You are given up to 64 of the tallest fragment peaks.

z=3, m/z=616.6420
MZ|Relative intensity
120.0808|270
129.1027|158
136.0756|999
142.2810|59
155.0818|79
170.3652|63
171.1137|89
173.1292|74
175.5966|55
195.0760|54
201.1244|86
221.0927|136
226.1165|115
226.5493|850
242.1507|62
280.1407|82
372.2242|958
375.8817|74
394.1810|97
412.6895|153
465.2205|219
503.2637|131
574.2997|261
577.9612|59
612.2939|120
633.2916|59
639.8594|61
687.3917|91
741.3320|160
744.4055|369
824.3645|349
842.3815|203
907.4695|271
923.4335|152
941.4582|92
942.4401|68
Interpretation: AAHNAFETVYGLAMPGAK
Certainty: almost certain
Lower-ranked matches: none in contention
Formula: C83H126N22O24S; Precursor error: +0.3 ppm; Share of listed intensity explained: 79%; Protein: Aldehyde dehydrogenase domain-containing protein (FOMPIDRAFT_1131909, S8DX43); Protein positions: 66-83; Precursor neutral mass: 1846.904 Da; Residues the ladder does not order: A1-H3, P15-K18
Peak assignments: 120.0808 immonium F; 129.1027 y1-H2O; 136.0756 immonium Y; 155.0818 internal-PG; 171.1137 internal-GL; 201.1244 y2-NH3; 221.0927 internal-YG; 226.1165 internal-PGA; 242.1507 internal-GLA; 280.1407 b3; 372.2242 y4; 394.1810 b4; 412.6895 b8-H2O^2; 465.2205 b5; 503.2637 y5; 574.2997 y6; 612.2939 b6; 687.3917 y7; 741.3320 b7; 744.4055 y8; 824.3645 b8-H2O; 842.3815 b8; 907.4695 y9; 923.4335 b9-H2O; 941.4582 b9

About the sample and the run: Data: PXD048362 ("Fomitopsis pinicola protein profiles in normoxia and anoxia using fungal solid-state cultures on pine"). Material from Fomitopsis pinicola was analysed. Proteins were digested with trypsin. Run on Orbitrap Exploris 480.